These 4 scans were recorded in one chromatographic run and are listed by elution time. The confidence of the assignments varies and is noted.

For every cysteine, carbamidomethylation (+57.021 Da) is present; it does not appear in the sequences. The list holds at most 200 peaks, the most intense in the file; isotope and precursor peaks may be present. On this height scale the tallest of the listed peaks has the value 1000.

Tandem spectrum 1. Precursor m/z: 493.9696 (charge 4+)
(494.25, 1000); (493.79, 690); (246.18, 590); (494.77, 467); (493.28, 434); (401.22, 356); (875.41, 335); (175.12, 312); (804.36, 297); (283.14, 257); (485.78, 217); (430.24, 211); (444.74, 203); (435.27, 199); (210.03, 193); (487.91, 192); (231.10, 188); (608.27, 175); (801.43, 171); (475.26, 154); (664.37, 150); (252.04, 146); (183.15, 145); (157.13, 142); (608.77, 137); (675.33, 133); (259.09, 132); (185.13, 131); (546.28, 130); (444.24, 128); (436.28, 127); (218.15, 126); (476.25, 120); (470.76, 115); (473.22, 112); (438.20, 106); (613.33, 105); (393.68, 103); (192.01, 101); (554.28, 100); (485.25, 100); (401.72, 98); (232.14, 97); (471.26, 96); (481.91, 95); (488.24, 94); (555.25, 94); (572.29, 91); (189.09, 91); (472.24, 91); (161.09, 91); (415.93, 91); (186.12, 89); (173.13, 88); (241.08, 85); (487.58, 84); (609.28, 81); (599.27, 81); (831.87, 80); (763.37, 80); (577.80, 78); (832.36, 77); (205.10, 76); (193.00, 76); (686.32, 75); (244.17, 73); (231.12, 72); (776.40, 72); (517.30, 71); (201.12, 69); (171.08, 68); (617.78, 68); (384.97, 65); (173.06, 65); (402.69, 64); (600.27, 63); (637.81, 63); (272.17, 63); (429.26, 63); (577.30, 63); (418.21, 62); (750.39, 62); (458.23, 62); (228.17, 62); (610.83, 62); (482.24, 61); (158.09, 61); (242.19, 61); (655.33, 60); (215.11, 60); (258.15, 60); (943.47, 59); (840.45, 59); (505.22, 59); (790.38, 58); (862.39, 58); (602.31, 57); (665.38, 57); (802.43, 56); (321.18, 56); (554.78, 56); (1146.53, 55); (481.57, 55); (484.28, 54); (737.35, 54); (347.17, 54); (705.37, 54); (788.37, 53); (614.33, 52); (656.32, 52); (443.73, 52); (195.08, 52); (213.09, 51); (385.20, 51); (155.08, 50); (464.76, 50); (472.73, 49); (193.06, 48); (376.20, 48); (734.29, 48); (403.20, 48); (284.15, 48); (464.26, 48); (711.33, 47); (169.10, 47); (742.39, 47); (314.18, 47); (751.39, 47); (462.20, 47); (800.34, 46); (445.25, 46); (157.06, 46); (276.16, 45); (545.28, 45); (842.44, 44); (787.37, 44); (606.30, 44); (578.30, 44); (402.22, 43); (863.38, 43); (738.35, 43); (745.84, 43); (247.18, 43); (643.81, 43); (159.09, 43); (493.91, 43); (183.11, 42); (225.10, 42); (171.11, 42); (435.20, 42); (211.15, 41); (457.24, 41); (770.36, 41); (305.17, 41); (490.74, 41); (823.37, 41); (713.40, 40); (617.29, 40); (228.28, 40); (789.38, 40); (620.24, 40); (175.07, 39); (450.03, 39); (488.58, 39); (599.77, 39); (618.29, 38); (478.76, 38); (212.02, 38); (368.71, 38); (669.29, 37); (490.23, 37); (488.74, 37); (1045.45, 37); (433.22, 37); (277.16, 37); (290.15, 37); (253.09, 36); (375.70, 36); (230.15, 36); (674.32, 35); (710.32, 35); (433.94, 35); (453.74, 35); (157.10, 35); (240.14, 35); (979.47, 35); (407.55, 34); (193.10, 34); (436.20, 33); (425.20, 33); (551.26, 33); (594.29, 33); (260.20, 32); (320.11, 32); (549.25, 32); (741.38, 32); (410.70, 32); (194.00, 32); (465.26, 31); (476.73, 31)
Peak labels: 321.18 is y3 +SSK; 161.09 is y3 2+; 458.23 is y4 +H; 572.29 is y5 +N; 686.32 is y6 +N; 787.37 is y7 +T; 1045.45 is y9 +EE; 1146.53 is y10 +T; 637.81 is y11 2+ +K; 745.84 is y13 2+ +SE; 831.87 is y15 2+ +GD; 555.25 is y5-NH3; 669.29 is y6-NH3; 770.36 is y7-NH3; 823.37 is y15-NH3 2+; 283.14 is a2; 284.15 is a2 iso1; 832.36 is y15 2+ iso1
Possible peptides:
  FYGDSEKTEETNNHSSK: 0.90
Protein: Pleckstrin homology domain-containing family F member 2 (A0A8R1WHX6) | Taxon: Bombyx mori | Observed mass: 1971.849 Da

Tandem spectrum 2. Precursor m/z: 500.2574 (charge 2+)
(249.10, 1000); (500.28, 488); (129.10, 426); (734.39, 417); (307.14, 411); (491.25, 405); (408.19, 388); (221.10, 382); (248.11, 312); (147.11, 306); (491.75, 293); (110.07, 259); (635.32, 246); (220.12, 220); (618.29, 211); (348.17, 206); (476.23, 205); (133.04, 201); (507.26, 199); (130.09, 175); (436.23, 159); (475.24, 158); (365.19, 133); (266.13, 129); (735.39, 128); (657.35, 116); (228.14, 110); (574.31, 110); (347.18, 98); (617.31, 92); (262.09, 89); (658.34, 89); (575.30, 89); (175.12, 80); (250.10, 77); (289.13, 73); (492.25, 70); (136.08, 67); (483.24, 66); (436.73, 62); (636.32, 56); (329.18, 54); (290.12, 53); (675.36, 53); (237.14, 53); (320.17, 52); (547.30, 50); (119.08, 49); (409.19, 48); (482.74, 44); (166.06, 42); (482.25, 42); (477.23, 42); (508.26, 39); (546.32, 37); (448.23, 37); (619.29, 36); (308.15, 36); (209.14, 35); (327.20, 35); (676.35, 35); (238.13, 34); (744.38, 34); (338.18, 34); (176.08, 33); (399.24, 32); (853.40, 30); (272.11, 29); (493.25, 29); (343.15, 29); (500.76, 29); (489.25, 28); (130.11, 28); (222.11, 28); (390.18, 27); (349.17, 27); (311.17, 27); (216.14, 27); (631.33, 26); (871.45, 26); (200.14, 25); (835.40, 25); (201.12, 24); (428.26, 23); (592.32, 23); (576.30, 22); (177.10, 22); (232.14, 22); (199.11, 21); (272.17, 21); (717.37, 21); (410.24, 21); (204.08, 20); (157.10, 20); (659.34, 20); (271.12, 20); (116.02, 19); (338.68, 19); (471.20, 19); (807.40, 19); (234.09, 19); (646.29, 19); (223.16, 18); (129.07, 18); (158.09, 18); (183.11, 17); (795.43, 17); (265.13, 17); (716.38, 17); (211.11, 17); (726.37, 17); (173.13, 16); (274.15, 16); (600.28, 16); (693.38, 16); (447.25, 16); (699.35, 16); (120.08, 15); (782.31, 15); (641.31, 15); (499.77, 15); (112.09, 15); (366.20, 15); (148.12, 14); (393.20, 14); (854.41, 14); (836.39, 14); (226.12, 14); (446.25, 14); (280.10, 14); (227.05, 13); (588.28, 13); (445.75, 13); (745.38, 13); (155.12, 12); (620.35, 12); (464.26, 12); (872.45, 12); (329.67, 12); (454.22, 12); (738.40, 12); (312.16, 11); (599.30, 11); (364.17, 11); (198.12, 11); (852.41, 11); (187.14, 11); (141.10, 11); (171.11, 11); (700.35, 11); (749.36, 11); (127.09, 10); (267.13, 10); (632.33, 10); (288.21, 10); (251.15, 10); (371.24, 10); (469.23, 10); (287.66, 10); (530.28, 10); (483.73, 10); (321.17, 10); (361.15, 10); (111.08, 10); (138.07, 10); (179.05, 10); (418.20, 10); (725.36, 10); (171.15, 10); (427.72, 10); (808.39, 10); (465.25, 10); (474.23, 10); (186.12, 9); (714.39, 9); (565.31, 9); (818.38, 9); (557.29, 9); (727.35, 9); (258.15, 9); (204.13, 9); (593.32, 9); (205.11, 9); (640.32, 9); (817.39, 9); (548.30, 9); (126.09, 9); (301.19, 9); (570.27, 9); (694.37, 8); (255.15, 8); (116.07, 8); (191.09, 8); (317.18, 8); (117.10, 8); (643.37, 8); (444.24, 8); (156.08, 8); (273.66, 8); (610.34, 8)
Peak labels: 147.11 is y1 +K; 307.14 is y2 +C; 635.32 is y5 +EKA; 228.14 is b2 +LN; 365.19 is b3 +H; 853.40 is b7; 129.10 is y1-H2O; 130.09 is y1-NH3; 289.13 is y2-H2O; 290.12 is y2-NH3; 361.15 is y3-NH3; 489.25 is y4-NH3; 617.31 is y5-H2O; 618.29 is y5-NH3; 211.11 is b2-NH3; 348.17 is b3-NH3; 476.23 is b4-H2O; 675.36 is b6-H2O; 338.18 is b6-H2O 2+; 338.68 is b6-NH3 2+; 835.40 is b7-H2O; 418.20 is b7-H2O 2+; 200.14 is a2; 491.25 is prec-H2O 2+; 311.17 is int EKA-H2O; 329.18 is int EKA; 110.07 is imm(H); 133.04 is imm(C(cam)); 111.08 is imm(H) iso1; 130.11 is y1-H2O iso1; 148.12 is y1 iso1; 308.15 is y2 iso1; 349.17 is b3-NH3 iso1; 366.20 is b3 iso1; 477.23 is b4-H2O iso1; 491.75 is prec-H2O 2+ iso1; 619.29 is y5-NH3 iso1; 636.32 is y5 iso1; 836.39 is b7-H2O iso1; 854.41 is b7 iso1
Possible peptides:
  LNHEKACK: 0.40
  LHNEKACK: 0.30
Observed mass: 998.500 Da

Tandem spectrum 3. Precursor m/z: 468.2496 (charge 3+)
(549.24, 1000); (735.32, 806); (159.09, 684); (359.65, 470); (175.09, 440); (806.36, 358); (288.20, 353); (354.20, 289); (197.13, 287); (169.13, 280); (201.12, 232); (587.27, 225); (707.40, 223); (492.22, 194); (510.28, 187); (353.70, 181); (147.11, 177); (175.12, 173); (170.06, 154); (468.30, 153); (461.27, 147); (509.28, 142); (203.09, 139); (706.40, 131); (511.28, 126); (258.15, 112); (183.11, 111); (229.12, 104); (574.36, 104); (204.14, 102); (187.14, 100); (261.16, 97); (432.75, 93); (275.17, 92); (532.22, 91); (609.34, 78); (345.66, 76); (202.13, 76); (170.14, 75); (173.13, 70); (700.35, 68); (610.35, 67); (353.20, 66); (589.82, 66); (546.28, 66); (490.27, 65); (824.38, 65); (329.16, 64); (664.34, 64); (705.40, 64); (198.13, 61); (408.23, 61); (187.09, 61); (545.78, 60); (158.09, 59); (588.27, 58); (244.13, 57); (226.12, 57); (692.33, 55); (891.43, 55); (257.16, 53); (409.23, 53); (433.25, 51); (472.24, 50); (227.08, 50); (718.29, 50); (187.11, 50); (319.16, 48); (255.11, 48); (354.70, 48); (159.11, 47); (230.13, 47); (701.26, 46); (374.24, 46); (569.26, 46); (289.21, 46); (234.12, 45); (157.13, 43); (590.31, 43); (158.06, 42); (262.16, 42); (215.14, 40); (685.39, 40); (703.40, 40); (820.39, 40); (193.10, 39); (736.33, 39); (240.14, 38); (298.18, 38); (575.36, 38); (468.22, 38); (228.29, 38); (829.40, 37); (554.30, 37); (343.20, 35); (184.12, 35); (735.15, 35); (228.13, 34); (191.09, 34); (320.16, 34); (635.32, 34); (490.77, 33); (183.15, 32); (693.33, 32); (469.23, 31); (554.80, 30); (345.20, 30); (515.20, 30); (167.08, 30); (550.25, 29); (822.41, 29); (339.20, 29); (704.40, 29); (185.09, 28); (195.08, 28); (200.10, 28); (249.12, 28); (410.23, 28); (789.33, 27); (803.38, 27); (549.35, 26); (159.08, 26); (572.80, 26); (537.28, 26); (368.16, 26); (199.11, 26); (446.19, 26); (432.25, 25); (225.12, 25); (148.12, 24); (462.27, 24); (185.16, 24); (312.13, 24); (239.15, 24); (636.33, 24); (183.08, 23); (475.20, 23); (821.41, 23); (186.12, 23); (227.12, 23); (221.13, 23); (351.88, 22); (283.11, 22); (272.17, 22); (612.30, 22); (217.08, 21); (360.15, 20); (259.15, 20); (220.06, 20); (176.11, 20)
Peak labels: 147.11 is y1 +K; 275.17 is y2 +Q; 374.24 is y3 +V; 461.27 is y4 +S; 574.36 is y5 +L; 703.40 is y6 +E; 244.13 is b2 +KD; 472.24 is b4 +VE; 587.27 is b5 +D; 700.35 is b6 +L; 829.40 is b7 +E; 257.16 is y2-H2O; 258.15 is y2-NH3; 685.39 is y6-H2O; 226.12 is b2-H2O; 569.26 is b5-H2O; 148.12 is y1 iso1; 227.12 is b2-H2O iso1; 259.15 is y2-NH3 iso1; 575.36 is y5 iso1; 588.27 is b5 iso1; 704.40 is y6 iso1
Possible peptides:
  KDVEDLELSVQK: 0.90
Observed mass: 1401.727 Da

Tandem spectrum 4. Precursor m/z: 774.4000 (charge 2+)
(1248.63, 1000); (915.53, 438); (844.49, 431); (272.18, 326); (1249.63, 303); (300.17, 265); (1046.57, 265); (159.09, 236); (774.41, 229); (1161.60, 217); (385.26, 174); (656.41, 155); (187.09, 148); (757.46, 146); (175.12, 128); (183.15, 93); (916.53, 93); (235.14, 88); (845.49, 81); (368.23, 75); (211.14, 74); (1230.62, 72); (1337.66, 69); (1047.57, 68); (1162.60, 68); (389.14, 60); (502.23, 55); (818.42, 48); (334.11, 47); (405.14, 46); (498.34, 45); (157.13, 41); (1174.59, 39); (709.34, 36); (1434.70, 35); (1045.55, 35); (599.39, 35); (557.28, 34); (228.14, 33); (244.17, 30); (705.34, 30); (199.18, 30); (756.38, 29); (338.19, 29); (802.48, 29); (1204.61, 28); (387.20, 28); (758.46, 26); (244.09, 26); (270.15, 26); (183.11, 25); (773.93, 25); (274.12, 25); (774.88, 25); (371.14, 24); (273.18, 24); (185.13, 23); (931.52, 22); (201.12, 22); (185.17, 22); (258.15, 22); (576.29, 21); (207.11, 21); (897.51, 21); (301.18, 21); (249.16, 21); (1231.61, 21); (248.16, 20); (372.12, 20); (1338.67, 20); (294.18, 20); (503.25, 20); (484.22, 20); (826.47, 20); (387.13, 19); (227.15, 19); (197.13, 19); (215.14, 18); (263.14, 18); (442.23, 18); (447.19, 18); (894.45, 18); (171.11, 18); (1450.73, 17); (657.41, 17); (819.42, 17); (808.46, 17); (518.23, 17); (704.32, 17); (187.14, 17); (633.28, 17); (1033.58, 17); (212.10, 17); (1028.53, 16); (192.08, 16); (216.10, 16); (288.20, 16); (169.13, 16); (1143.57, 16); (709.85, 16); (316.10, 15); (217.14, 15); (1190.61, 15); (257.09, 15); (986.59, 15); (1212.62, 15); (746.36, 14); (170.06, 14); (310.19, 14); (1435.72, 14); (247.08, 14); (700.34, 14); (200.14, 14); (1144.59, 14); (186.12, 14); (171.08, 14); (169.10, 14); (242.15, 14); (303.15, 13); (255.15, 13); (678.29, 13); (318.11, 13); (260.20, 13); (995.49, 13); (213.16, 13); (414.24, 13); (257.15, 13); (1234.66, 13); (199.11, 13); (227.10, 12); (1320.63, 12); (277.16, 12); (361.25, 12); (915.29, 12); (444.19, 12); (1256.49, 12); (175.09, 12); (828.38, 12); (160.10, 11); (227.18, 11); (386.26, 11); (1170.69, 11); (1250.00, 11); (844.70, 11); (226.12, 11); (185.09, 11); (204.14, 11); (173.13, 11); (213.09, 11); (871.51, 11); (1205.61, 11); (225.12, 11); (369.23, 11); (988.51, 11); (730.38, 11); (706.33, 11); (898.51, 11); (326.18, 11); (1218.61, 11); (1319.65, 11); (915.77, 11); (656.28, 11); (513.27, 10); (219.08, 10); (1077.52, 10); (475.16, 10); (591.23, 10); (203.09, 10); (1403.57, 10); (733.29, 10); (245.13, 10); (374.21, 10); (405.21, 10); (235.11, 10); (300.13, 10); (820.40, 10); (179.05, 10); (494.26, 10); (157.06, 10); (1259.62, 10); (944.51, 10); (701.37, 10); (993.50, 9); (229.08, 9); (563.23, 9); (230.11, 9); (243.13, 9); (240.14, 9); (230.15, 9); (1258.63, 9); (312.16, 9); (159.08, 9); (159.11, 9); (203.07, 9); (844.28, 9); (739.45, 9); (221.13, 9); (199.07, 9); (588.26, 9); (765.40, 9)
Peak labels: 175.12 is y1 +R; 288.20 is y2 +L; 385.26 is y3 +P; 498.34 is y4 +L; 599.39 is y5 +T; 656.41 is y6 +G; 757.46 is y7 +T; 844.49 is y8 +S; 915.53 is y9 +A; 1046.57 is y10 +M; 1161.60 is y11 +D; 1248.63 is y12 +S; 1434.70 is y13 +W; 300.17 is b2 +LW; 387.20 is b3 +S; 502.23 is b4 +D; 633.28 is b5 +M; 704.32 is b6 +A; 368.23 is y3-NH3; 739.45 is y7-H2O; 826.47 is y8-H2O; 414.24 is y8-NH3 2+; 897.51 is y9-H2O; 1230.62 is y12-H2O; 709.34 is y13-NH3 2+; 484.22 is b4-H2O; 272.18 is a2; 765.40 is prec-H2O 2+; 159.08 is int AS; 175.09 is int MA-CO; 183.15 is int LP-CO; 187.14 is int TL-CO; 197.13 is int TL-H2O; 203.07 is int SD; 203.09 is int MA; 211.14 is int LP; 215.14 is int TL; 219.08 is int DM-CO; 247.08 is int DM; 274.12 is int WS; 316.10 is int SDM-H2O; 318.11 is int DMA; 334.11 is int SDM; 371.14 is int WSD-H2O; 389.14 is int WSD; 405.14 is int SDMA; 159.09 is imm(W); 160.10 is imm(W) iso1; 273.18 is a2 iso1; 301.18 is b2 iso1; 369.23 is y3-NH3 iso1; 386.26 is y3 iso1; 657.41 is y6 iso1; 758.46 is y7 iso1; 845.49 is y8 iso1; 898.51 is y9-H2O iso1; 916.53 is y9 iso1; 1047.57 is y10 iso1; 1162.60 is y11 iso1; 1249.63 is y12 iso1
Possible peptides:
  LWSDMASTGTLPLR: 0.99
Protein: Pentatricopeptide repeat-containing protein 2 (A0A8R2AFI7) | Taxon: Bombyx mori | Observed mass: 1546.785 Da

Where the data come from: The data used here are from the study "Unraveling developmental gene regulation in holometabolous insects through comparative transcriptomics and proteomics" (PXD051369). Sample origin: Bombyx mori. Experimental condition: material: whole animal; time: pupa, day 3 post-pupation; stage: pupa. Proteolysis was carried out with trypsin. Spectra were acquired by HCD fragmentation; the instrument was Orbitrap Exploris 480.